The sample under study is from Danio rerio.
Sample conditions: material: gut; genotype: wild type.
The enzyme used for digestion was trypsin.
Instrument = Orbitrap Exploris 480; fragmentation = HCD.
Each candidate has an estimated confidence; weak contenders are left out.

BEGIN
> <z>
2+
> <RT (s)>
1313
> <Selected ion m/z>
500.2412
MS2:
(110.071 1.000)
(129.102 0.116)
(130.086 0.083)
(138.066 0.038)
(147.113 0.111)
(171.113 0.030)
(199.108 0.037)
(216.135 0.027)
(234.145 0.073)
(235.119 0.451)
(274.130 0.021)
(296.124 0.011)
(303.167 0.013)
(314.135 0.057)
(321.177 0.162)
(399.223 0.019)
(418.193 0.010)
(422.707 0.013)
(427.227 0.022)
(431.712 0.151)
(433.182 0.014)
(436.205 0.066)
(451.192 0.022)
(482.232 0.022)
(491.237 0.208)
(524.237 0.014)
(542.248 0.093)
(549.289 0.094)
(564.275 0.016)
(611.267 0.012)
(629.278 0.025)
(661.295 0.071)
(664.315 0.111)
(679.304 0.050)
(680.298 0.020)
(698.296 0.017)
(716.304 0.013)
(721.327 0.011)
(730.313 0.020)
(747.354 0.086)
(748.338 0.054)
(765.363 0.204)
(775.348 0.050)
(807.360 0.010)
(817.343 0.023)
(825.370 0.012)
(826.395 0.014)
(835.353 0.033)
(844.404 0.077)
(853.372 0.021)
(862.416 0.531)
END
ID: HPTDLDSSK
Match probability: 99%
Modifications: none | Chemical formula: C41H66N12O17 | Matched intensity: 91% | Neutral mass: 998.468 Da | Residues whose order the peaks leave open: none
Ion assignments: 110.071 (imm(H)), 862.416 (y(8)), 235.119 (b(2)), 491.237 (p-H2O++), 765.363 (y(7)), 321.177 (y(3)), 431.712 (y(8)++), 129.102 (y(1)-H2O), 147.113 (y(1)), 664.315 (y(6)), 549.289 (y(5)), 542.248 (int(PTDLD)), 747.354 (y(7)-H2O), 130.086 (y(1)-NH3), 844.404 (y(8)-H2O), 234.145 (y(2)), 661.295 (b(6)-H2O), 436.205 (y(4)), 314.135 (int(PTD)), 679.304 (b(6)), 199.108 (int(PT)), 835.353 (b(8)-H2O), 171.113 (int(PT-CO)), 216.135 (y(2)-H2O), 629.278 (int(PTDLDS)), 451.192 (b(4)), 853.372 (b(8)), 564.275 (b(5)), 433.182 (b(4)-H2O), 422.707 (y(8)-H2O++), 303.167 (y(3)-H2O), 825.370 (a(8)), 296.124 (int(PTD-H2O)), 418.193 (y(4)-H2O)